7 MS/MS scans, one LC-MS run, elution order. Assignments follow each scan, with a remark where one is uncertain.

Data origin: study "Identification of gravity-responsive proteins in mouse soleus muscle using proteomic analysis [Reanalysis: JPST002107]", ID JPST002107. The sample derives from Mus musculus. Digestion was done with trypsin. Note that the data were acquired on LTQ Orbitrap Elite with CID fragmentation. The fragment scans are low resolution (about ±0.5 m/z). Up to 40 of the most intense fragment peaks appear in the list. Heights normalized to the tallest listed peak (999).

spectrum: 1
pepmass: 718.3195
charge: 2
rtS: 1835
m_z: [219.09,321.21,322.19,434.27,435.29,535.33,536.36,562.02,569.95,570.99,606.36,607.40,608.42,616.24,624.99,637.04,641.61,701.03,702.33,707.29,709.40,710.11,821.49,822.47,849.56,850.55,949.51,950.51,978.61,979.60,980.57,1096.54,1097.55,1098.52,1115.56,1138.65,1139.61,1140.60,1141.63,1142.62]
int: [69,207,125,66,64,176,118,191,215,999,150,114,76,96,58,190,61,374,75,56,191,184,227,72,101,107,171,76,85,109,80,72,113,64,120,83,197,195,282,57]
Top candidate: not identified

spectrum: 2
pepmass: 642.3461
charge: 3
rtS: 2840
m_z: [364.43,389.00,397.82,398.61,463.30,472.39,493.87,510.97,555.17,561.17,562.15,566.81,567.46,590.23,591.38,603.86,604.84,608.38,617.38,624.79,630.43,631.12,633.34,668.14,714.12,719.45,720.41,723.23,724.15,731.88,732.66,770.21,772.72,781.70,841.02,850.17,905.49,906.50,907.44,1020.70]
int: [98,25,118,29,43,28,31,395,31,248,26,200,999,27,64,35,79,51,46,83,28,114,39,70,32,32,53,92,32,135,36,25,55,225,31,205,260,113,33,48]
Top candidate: LIHVQKWN[+0.9840]GQETTLTR (95%)
Mods: deamidation on N8
Molecular formula: C85H137N25O26
Bond coverage: 5 of 15
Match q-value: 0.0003
Peak labels: 463.30 b4; 472.39 y4-H2O; 510.97 y9++ or b8++; 719.45 b6; 720.41 y6; 731.88 y12++; 781.70 y13++; 850.17 y14++; 905.49 y8 or b7

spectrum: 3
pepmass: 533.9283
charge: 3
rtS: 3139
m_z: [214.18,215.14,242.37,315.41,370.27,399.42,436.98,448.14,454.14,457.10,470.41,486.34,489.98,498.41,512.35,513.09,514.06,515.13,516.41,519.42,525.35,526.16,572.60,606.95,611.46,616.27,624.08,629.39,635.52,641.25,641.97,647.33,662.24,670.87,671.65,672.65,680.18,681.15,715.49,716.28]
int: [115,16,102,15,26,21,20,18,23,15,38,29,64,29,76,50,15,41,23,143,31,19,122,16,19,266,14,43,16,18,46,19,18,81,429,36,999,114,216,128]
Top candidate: no reliable match

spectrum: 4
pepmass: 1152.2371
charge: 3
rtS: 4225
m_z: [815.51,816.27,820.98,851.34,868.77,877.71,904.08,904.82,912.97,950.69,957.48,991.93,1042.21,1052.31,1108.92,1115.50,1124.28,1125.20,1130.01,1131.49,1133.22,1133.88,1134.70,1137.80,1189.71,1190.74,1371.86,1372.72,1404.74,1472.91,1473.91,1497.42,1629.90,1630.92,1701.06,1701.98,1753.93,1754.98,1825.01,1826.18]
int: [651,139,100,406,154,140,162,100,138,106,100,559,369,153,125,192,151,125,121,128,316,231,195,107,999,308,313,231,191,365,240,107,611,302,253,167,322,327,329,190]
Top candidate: FFNEVFRDSTQTPAIAPQSQPAATDSSVSVQK isolated at M+1 (90%)
Mods: none
Molecular formula: C151H233N41O52
Bond coverage: 8 of 31
Peak labels: 815.51 y16++; 820.98 b14++; 851.34 y17++; 877.71 b15++; 904.08 b16-H2O++; 912.97 b16++; 950.69 y9; 991.93 y20++; 1042.21 y21++; 1124.28 b20-H2O++; 1133.22 b20++; 1189.71 y12; 1190.74 y12 isotope; 1371.86 b11; 1372.72 b11 isotope; 1472.91 b12; 1473.91 b12 isotope; 1497.42 b28++; 1629.90 y16; 1630.92 y16 isotope; 1701.06 y17; 1701.98 y17 isotope; 1753.93 b15; 1754.98 b15 isotope; 1825.01 b16; 1826.18 b16 isotope

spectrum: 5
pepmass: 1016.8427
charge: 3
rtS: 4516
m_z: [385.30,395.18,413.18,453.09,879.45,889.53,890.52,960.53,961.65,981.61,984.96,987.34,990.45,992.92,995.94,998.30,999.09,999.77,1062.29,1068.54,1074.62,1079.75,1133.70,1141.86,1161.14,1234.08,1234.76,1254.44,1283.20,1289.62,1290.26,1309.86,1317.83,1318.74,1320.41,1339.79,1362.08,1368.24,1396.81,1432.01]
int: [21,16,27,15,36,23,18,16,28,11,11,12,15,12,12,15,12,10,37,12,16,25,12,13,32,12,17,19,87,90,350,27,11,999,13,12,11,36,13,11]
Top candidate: no confident match

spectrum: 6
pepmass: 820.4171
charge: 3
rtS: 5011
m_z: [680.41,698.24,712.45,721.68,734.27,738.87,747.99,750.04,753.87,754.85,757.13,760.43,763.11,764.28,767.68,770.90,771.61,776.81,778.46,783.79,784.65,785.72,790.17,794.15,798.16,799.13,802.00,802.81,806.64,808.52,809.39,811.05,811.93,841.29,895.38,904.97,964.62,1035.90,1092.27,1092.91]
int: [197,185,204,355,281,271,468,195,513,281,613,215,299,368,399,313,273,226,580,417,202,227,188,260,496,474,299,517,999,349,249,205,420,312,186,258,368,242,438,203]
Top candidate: AGPEKTN[+0.9840]GSSPLLVAAWGAC[+57.0215]TLTR isolated at M+1 (50%)
Peak labels: 712.45 b15++; 721.68 y6; 747.99 b16++; 760.43 y7-H2O; 778.46 y7; 808.52 y15++; 841.29 b17++; 904.97 b19++; 964.62 y8; 1035.90 b21++; 1092.27 b22++

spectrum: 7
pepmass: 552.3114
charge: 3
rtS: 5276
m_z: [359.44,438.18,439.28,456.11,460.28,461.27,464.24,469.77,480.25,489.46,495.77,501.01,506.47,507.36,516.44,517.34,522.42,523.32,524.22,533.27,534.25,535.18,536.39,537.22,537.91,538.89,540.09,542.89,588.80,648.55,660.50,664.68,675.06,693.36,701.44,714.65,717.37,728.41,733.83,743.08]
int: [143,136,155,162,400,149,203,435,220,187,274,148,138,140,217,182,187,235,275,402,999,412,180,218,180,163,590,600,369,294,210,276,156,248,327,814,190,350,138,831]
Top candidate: GLVDK[+57.0215]FPLFTAVYK (35%); [+57.0215]-GLVDKFPLFTAVYK (20%); GLVD[+57.0215]KFPLFTAVYK (15%)
The fragments leave the site open.
Peak labels (top candidate): 359.44 b6++; 464.24 b8++; 469.77 y8++; 480.25 y4; 537.91 b9++; 588.80 b10++; 693.36 y11++; 717.37 b6; 728.41 y6; 743.08 y12++